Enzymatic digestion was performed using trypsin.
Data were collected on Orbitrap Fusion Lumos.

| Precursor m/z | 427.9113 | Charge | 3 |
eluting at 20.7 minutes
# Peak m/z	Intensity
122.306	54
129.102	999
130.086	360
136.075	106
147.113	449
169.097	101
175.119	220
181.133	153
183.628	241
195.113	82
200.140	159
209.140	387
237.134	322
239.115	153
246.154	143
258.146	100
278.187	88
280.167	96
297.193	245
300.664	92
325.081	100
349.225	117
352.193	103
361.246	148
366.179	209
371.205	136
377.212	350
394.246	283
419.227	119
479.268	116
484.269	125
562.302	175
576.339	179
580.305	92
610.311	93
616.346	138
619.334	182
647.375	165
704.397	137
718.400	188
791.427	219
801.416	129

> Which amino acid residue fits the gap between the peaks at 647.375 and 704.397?
Taking the difference yields 57.022, in agreement with glycine (G), residue mass 57.021.

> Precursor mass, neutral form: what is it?
1280.712 Da, found by subtracting 1.00728 from the m/z and multiplying the difference by 3.

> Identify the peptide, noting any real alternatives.
KAPPPSGASQTIK 0.99

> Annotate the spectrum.
129.102 y1-H2O, 130.086 y1-NH3, 147.113 y1, 200.140 b2, 246.154 b5^2+, 280.167 b3-NH3, 297.193 b3, 361.246 y3, 394.246 b4, 484.269 y10-H2O^2+, 576.339 y5, 647.375 y6, 704.397 y7, 791.427 y8

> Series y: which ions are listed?
y1, y3, y5, y6, y7 and y8.

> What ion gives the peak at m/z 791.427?
m/z 791.427: y8, the last 8 residues (SGASQTIK), charge 1+.